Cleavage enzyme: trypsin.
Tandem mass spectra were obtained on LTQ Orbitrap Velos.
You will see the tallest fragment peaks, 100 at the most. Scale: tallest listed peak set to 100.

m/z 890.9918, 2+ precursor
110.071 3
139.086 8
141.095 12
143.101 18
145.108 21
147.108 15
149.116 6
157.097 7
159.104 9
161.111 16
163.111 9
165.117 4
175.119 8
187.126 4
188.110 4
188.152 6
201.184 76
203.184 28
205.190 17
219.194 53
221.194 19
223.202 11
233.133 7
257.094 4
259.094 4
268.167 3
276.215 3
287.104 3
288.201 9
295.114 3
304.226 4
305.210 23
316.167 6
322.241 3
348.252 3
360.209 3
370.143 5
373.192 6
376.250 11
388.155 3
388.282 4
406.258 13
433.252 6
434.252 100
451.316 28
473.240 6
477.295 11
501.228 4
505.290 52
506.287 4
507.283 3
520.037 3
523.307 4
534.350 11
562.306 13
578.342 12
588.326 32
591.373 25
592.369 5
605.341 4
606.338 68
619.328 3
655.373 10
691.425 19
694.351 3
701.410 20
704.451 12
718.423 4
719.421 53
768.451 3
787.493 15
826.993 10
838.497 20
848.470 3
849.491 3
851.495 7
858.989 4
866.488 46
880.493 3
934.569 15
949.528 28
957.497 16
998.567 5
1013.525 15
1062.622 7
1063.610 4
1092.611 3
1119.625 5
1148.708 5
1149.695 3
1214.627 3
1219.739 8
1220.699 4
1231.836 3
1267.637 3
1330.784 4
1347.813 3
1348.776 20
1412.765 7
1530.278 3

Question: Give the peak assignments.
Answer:
y1	451.316
y3	655.373
y4	768.451
y7++	588.326
b1	434.252
b2	505.290
b3	606.338
b4	719.421
b5	866.488
b6	1013.525
y2-CH4SO	534.350
y3-CH4SO	591.373
y5-CH4SO	851.495
y6-CH4SO	998.567
b4-H2O	701.410
b5-H2O	848.470
b6-CH4SO	949.528
b8-CH4SO	1119.625
a1	406.258
a2	477.295
a3	578.342
a4	691.425
a5	838.497
p-CH4SO++	858.989
whole tag	305.210

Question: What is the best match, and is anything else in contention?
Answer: (itraq8)-EATIFM(ox)LGM(ox)K(itraq8)
How sure: 0.99
Alternative assignments: none

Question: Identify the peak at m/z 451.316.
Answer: It is y1 at m/z 451.316: the last residue (K), charge 1+.

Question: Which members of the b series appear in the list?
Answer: b1, b2, b3, b4, b5 and b6.

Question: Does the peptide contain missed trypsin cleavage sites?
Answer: No, none.